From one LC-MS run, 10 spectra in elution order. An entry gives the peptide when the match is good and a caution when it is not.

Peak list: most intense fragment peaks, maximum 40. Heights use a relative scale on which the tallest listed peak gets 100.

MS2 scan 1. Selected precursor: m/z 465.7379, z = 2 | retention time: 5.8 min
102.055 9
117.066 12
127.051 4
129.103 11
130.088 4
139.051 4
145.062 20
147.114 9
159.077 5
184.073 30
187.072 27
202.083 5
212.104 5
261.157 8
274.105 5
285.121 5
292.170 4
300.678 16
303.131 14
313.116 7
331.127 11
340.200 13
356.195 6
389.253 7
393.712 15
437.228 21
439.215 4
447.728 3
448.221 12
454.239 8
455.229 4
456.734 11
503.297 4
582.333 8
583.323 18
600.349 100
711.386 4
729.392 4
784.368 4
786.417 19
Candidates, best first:
* GSGEPNKNK: 0.99
Peak labels: imm(E) 102.055; a(2) 117.066; b(2)-H2O 127.051; y(1)-H2O 129.103; y(1)-NH3 130.088; b(2) 145.062; y(1) 147.114; int. GE-CO 159.077; b(3)-H2O 184.073; int. GE 187.072; b(3) 202.083; int. PN 212.104; y(2) 261.157; int. SGE 274.105; y(5)^2+ 300.678; a(4) 303.131; b(4)-H2O 313.116; b(4) 331.127; int. PNK 340.200; y(6)-H2O^2+ 356.195; y(3) 389.253; y(7)^2+ 393.712; y(8)^2+ 437.228; p-H2O^2+ 456.734; y(4) 503.297; y(5)-NH3 583.323; y(5) 600.349; y(6)-H2O 711.386; y(6) 729.392; b(8) 784.368; y(7) 786.417

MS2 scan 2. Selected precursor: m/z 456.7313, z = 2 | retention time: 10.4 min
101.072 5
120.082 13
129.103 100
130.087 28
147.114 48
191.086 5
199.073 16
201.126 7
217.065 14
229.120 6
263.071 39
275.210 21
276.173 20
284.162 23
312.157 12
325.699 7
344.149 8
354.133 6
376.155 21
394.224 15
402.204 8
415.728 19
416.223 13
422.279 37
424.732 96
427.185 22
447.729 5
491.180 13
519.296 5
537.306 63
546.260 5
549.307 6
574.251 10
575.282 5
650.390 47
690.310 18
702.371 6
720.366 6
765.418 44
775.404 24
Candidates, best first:
* M[Oxidation]DIDFKK: 0.99
Peak labels: imm(F) 120.082; y(1)-H2O 129.103; y(1)-NH3 130.087; y(1) 147.114; b(2)-CH4SO 199.073; int. DI-CO 201.126; int. DI 229.120; b(2) 263.071; y(2) 275.210; int. FK 276.173; b(3)-CH4SO 312.157; y(5)^2+ 325.699; int. DID 344.149; b(3) 376.155; y(3) 422.279; p-CH4SO^2+ 424.732; b(4)-CH4SO 427.185; p-H2O^2+ 447.729; b(4) 491.180; y(4)-H2O 519.296; y(4) 537.306; b(5)-CH4SO 574.251; y(5) 650.390; y(6) 765.418

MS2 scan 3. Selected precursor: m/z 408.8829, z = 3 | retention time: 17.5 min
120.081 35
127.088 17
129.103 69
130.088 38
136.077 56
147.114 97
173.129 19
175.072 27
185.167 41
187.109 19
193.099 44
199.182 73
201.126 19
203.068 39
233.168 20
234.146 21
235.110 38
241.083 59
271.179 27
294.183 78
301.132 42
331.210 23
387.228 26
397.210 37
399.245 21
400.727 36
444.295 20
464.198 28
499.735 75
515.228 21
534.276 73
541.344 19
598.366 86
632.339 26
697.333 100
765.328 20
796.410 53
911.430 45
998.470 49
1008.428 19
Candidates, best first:
* ILSDVYHYSK: 0.99
Peak labels: y(1)-H2O 129.103; y(1)-NH3 130.088; imm(Y) 136.077; y(1) 147.114; int. LS-CO 173.129; int. SD-CO 175.072; a(2) 199.182; int. LS 201.126; int. SD 203.068; y(2) 234.146; int. YH 301.132; y(3) 397.210; int. YHY 464.198; y(8)^2+ 499.735; int. DVYH 515.228; y(5) 697.333; y(6) 796.410; y(7) 911.430; y(8) 998.470

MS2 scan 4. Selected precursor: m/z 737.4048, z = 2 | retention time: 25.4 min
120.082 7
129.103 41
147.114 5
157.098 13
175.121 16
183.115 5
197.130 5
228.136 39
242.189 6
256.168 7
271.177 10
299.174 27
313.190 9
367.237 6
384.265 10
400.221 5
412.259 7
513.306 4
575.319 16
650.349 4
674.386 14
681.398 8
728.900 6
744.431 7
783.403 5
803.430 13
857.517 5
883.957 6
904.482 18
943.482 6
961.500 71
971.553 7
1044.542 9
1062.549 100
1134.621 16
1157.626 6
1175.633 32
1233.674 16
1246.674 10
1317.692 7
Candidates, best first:
* GVAALTGTEVTAIDR: 0.99
Peak labels: a(2) 129.103; b(2) 157.098; y(1) 175.121; b(3) 228.136; int. AAL 256.168; a(4) 271.177; b(4) 299.174; a(5) 384.265; b(5) 412.259; b(6) 513.306; y(5) 575.319; y(13)-H2O^2+ 650.349; y(6) 674.386; y(7) 803.430; y(8) 904.482; y(9)-H2O 943.482; y(9) 961.500; y(10)-H2O 1044.542; y(10) 1062.549; y(11)-H2O 1157.626; y(11) 1175.633; y(12) 1246.674

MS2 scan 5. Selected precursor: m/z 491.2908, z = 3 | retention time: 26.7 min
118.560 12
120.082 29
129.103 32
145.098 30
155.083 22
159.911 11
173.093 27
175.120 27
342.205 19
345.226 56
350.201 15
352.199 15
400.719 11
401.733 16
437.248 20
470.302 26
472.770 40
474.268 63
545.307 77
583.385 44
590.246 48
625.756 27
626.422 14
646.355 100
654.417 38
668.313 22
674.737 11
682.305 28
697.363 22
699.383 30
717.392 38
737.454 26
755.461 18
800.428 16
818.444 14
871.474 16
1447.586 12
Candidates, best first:
* KIDLIATATAEGIR: 0.99
Peak labels: int. AT-CO 145.098; int. AT-H2O 155.083; int. AT 173.093; y(1) 175.120; int. IDL 342.205; y(3) 345.226; y(8)-H2O^2+ 400.719; b(4) 470.302; y(4) 474.268; y(5) 545.307; b(5) 583.385; a(6) 626.422; y(6) 646.355; b(6) 654.417; y(7)-H2O 699.383; y(7) 717.392; b(7)-H2O 737.454; b(7) 755.461; y(8)-H2O 800.428; y(8) 818.444; y(9)-H2O 871.474

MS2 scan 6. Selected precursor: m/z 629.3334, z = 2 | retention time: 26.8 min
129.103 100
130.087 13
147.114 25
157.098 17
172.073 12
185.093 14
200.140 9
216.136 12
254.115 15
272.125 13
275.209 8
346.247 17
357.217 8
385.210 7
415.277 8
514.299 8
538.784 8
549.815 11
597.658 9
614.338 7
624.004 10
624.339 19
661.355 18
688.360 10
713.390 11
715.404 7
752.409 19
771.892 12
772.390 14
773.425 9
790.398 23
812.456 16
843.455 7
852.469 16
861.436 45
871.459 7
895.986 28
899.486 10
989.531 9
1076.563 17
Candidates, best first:
* GNVVDPDLMIGK: 0.90
Peak labels: y(1)-H2O 129.103; y(1)-NH3 130.087; y(1) 147.114; b(2) 172.073; b(3)-NH3 254.115; y(7) 773.425

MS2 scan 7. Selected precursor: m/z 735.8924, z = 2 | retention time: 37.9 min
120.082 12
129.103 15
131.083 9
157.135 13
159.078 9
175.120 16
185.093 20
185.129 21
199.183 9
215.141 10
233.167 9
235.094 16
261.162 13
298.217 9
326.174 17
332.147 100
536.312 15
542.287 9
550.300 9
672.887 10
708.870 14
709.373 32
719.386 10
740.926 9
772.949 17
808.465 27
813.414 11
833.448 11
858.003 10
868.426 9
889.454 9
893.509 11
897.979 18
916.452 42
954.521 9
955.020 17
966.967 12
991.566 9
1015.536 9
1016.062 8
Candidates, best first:
* FLLTEPVEPIPSE: 0.90
Peak labels: imm(F) 120.082; a(2) 233.167; y(2) 235.094; b(2) 261.162; int. EPV 326.174; y(3) 332.147; y(5) 542.287

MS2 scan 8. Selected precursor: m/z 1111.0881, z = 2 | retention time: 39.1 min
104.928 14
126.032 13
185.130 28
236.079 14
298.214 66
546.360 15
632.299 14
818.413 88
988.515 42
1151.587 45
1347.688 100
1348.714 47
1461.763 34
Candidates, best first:
* ALLIYDANPVYGLPEAATMAK: 0.90
Peak labels: b(2) 185.130; b(3) 298.214; y(8) 818.413; y(10) 988.515; y(11) 1151.587; y(13) 1347.688; y(14) 1461.763

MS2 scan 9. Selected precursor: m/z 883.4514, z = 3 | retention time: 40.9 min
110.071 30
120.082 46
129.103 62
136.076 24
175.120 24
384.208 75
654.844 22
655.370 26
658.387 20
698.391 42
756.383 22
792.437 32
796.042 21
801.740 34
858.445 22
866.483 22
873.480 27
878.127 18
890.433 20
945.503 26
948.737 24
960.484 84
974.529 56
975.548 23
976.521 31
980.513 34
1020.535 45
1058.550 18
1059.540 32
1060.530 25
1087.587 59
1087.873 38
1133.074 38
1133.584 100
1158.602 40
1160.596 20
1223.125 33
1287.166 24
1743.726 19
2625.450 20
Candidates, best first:
* FVHPDTSYDELEKLTSQAEAVLR: 0.90
Peak labels: imm(H) 110.071; imm(F) 120.082; imm(Y) 136.076; y(1) 175.120; b(3) 384.208; y(6) 658.387; y(8) 873.480; y(9) 974.529; y(17)^2+ 976.521; y(20)^2+ 1133.074; y(20)^2+ isotope 1133.584

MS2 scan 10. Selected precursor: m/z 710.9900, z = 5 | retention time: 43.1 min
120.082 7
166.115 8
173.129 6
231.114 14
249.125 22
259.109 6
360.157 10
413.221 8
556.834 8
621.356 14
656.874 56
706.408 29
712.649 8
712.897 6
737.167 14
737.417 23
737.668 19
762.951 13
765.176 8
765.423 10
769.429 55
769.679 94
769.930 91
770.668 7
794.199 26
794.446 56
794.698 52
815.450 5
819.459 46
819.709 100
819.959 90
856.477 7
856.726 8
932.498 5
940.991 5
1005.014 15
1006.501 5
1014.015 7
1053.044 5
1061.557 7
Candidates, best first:
* EFTVEVNEIRRPEIDAQLVAENIALQLERR: 0.60
Peak labels: imm(F) 120.082; y(2)^2+ 166.115; a(2) 249.125; b(2)-H2O 259.109; b(3)-H2O 360.157; y(9)^2+ 556.834; y(10)^2+ 621.356; y(11)^2+ 656.874; y(12)^2+ 706.408; y(13)^2+ 762.951; b(16)-H2O^2+ 940.991; b(17)-H2O^2+ 1005.014; b(17)^2+ 1014.015; b(18)-H2O^2+ 1061.557

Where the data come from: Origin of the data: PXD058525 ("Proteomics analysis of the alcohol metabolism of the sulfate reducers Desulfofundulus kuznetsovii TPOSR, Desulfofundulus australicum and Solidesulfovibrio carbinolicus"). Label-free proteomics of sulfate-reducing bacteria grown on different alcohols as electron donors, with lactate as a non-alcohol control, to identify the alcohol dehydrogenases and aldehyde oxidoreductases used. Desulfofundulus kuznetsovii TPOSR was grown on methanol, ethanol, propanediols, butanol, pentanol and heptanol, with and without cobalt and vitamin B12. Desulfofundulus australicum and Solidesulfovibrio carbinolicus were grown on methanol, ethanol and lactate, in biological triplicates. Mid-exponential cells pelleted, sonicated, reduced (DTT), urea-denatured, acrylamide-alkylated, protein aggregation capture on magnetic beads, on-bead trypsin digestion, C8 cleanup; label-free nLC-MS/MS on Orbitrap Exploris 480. The sample: material: cells; genotype: wild type; treatment: electron donor: ethanol; dose: 20 mM; medium: sulfate basal medium with cobalt and vitamin B12; time: mid-exponential phase. The protease here was trypsin. MS2 spectra: HCD, acquired on Orbitrap Exploris 480.